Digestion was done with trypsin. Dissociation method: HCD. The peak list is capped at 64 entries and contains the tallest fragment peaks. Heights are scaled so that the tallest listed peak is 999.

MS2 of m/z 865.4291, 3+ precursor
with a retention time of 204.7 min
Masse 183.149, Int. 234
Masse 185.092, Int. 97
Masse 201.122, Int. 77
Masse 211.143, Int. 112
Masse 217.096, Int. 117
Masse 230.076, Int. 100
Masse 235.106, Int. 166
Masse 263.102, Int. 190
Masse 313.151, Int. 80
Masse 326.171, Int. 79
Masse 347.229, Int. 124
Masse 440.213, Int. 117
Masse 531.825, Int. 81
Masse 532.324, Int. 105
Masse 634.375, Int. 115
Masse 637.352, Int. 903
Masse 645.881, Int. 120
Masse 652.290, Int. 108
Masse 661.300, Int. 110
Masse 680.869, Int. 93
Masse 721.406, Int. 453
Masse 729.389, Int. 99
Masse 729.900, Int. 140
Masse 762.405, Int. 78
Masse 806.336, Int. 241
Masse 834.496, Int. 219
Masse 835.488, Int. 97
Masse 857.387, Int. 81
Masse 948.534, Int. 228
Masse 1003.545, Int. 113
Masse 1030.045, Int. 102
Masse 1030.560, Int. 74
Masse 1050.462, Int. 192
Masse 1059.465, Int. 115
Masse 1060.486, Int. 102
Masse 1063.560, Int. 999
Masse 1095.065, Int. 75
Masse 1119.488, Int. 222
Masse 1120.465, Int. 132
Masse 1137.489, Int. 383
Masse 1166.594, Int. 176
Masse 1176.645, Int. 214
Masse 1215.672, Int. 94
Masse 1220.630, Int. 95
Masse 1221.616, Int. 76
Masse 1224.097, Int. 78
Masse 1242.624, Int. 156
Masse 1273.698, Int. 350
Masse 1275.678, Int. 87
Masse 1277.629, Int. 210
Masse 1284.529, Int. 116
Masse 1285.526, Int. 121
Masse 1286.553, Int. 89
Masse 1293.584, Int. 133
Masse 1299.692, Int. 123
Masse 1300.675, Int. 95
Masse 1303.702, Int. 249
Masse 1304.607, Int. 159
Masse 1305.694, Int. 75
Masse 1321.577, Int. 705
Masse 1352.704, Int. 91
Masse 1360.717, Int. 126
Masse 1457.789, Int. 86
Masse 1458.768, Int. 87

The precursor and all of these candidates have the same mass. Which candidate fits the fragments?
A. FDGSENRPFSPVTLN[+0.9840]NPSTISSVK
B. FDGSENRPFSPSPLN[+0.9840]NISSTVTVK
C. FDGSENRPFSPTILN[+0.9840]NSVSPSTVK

Answer B: FDGSENRPFSPSPLN[+0.9840]NISSTVTVK. Matched fragment ions of the b and y series: 13 for A, 22 for B and 12 for C.

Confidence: highly likely
Annotated peaks:
347.23: y3 +TVK
634.38: y6 +STV
721.41: y7 +S
834.50: y8 +I
948.53: y9 +N
1063.56: y10 +N[+0.9840]
1176.65: y11 +L
1273.70: y12 +P
637.35: y12(2+)
1360.72: y13 +S
680.87: y13(2+)
1457.79: y14 +P
729.39: y14(2+)
1030.05: y19(2+)
1166.59: y22(2+) +GSE
1224.10: y23(2+) +D
263.10: b2 +FD
806.34: b7
1050.46: b9 +PF
1137.49: b10 +S
1321.58: b12 +PS
661.30: b12(2+)
1119.49: b10-H2O
1120.47: b10-NH3
652.29: b12-H2O(2+)
235.11: a2
1293.58: a12
183.15: int. PL-CO
185.09: int. SP
201.12: int. IS
211.14: int. PL
230.08: int. N[+0.9840]N
326.17: int. PLN[+0.9840]
440.21: int. PLN[+0.9840]N